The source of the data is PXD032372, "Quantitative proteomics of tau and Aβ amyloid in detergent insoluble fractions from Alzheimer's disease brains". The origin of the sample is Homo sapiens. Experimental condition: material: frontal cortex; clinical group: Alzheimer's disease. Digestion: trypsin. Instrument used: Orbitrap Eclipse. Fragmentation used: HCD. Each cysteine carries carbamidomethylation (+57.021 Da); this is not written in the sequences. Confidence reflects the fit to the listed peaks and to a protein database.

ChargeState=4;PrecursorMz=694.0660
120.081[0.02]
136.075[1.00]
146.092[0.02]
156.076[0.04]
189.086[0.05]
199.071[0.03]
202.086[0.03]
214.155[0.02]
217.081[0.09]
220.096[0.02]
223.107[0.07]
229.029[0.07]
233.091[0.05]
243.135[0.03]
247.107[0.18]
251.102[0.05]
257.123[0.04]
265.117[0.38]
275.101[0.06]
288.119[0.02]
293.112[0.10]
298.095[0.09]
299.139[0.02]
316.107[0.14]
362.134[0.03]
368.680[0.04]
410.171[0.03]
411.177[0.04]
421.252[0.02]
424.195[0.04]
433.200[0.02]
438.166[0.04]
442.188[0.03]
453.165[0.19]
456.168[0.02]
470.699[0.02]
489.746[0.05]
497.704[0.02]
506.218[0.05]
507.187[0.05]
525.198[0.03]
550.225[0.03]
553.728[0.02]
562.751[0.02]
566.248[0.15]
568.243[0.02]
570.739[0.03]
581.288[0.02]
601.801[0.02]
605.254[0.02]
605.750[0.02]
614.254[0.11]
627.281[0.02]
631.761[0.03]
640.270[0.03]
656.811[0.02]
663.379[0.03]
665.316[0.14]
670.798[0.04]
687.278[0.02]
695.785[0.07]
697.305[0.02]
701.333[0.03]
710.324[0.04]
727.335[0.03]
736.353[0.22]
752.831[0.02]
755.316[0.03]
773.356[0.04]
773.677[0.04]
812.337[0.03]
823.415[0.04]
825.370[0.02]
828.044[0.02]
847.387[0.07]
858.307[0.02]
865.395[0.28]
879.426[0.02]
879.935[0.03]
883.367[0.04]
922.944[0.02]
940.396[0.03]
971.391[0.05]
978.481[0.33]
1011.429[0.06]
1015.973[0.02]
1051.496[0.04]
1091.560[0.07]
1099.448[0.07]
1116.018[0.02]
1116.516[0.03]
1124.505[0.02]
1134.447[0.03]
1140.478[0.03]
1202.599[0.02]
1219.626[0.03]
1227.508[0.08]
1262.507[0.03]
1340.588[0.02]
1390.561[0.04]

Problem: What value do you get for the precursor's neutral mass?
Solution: Multiplying (m/z − 1.00728) by 4 gives a neutral mass of 2772.235 Da.

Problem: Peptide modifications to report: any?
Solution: No modifications to list.

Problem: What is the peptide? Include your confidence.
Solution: EYYSEADASHCIQQILEAVLHCH
How sure: 99%

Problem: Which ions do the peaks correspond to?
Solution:
  136.075 Y immonium
  156.076 y1
  189.086 internal SE-28
  199.071 internal SE-18
  217.081 internal SE
  223.107 internal YS-28
  233.091 internal YS-18
  243.135 internal LE
  251.102 internal YS
  257.123 internal QQ
  265.117 a2
  275.101 b2-18
  288.119 internal SEA
  293.112 b2
  298.095 y2-18
  316.107 y2
  368.680 y6^2
  411.177 internal HCI
  421.252 internal AVLH
  424.195 y7-18^2
  433.200 y7^2
  438.166 b3-18
  453.165 y3
  489.746 y8^2
  525.198 b4-18
  566.248 y4
  601.801 y10-17^2
  665.316 y5
  701.333 y18^3
  736.353 y6
  773.356 y20^3
  847.387 y7-18
  858.307 b7
  865.395 y7
  879.426 y14^2
  879.935 y14^2 iso1
  922.944 y15^2
  978.481 y8
  1015.973 y17^2
  1051.496 y18^2
  1091.560 y9
  1116.018 y19^2
  1116.516 y19^2 iso1
  1202.599 y10-17
  1219.626 y10